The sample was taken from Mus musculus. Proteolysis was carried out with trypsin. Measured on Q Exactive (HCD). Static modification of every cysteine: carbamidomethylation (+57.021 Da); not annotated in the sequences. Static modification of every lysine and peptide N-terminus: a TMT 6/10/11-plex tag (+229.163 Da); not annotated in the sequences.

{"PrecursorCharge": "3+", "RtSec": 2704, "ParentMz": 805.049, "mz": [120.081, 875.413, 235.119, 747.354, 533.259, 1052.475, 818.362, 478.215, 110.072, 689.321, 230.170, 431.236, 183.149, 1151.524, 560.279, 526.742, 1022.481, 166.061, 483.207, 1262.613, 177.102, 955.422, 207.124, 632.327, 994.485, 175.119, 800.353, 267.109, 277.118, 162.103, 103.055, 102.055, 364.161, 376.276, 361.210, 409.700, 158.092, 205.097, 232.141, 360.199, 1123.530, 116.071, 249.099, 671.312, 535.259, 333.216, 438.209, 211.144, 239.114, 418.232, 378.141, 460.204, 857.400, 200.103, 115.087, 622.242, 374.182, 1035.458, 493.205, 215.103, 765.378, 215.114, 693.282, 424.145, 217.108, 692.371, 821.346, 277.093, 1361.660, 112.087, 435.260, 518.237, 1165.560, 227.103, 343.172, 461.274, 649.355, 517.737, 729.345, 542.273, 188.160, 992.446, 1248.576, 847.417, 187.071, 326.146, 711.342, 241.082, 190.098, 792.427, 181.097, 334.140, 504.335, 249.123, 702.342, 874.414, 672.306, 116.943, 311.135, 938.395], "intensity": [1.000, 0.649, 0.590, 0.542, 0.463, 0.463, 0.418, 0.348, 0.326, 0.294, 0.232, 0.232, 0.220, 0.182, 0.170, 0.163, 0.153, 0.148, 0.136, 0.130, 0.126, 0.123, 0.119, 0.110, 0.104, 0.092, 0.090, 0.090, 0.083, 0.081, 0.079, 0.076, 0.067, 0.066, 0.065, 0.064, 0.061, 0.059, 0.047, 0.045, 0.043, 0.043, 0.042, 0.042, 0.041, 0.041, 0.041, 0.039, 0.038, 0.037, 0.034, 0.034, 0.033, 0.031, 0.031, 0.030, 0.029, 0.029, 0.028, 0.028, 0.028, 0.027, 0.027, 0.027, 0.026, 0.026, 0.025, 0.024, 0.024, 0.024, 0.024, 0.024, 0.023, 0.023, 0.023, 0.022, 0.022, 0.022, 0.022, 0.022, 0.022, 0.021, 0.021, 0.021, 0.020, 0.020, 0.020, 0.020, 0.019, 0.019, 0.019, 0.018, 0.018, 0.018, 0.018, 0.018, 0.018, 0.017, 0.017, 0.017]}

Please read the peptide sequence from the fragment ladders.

The 3+ precursor at m/z 805.049 corresponds to a neutral mass of 2412.125 Da.

From a start of water plus a proton (19.018), the y ions read from the C-terminal end:
y1 175.119: +156.101 = R
y2 232.141: +57.022 = G
y3 360.199: +128.058 = Q
y4 431.236: +71.037 = A
y5 560.279: +129.043 = E
y6 689.321: +129.042 = E
y7 818.362: +129.041 = E
y8 955.422: +137.060 = H
y9 1052.475: +97.053 = P
y10 1165.560: +113.085 = L/I
y11 1262.613: +97.053 = P
Interval from the last y ion to the full peptide (MH+): 1150.52 = an unassigned stretch

We read the b series from the N-terminus, starting from a proton (1.007):
b1 361.210: +360.203 = M with the terminal +229.16
b2 418.232: +57.022 = G
b3 533.259: +115.027 = D
b4 632.327: +99.068 = V
b5 747.354: +115.027 = D
b(n) 875.413: +128.059 = perhaps Q, or A + G (order unknown)
b(n) 1022.481: +147.068 = F
b(n) 1151.524: +129.043 = E
b(n) 1248.576: +97.052 = P
b(n) 1361.660: +113.084 = L/I

Together the steps give MGDVD[gap 128.059]FEPLPHEEEAQGR, with each open stretch written as its mass. L = Leu or Ile.

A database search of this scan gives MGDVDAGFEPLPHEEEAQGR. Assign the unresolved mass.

128.059: AG, 128.059 by calculation
The whole peptide comes to 2412.122 Da, against 2412.125 measured.

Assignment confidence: 99%
Ion assignments:
- 102.055: immonium E
- 110.072: immonium H
- 112.087: immonium R-NH3
- 120.081: immonium F
- 158.092: y1-NH3
- 175.119: y1
- 177.102: int(GF-CO)
- 183.149: int(PL-CO)
- 187.071: int(DA)
- 200.103: int(AQ)
- 205.097: int(GF)
- 207.124: int(PH-CO)
- 211.144: int(PL)
- 215.103: int(DV)
- 215.114: y2-NH3
- 227.103: int(EP)
- 230.170: whole tag
- 232.141: y2
- 235.119: int(PH)
- 239.114: int(HE-CO)
- 249.099: int(HE-H2O)
- 249.123: int(FE-CO)
- 267.109: int(HE)
- 277.118: int(FE)
- 333.216: a1
- 334.140: int(GFE)
- 343.172: y3-NH3
- 360.199: y3
- 361.210: b1
- 364.161: int(PHE)
- 418.232: b2
- 431.236: y4
- 478.215: y8++
- 493.205: int(PHEE)
- 517.737: y9-H2O++
- 518.237: y9-H2O++ 13C
- 526.742: y9++
- 533.259: b3
- 542.273: y5-H2O
- 560.279: y5
- 632.327: b4
- 671.312: y6-H2O
- 689.321: y6
- 693.282: int(PHEEEA)
- 729.345: b5-H2O
- 747.354: b5
- 800.353: y7-H2O
- 818.362: y7
- 847.417: a7
- 857.400: b7-H2O
- 875.413: b7
- 938.395: y8-NH3
- 955.422: y8
- 994.485: a8
- 1022.481: b8
- 1035.458: y9-NH3
- 1052.475: y9
- 1123.530: a9
- 1151.524: b9
- 1165.560: y10
- 1248.576: b10
- 1262.613: y11
- 1361.660: b11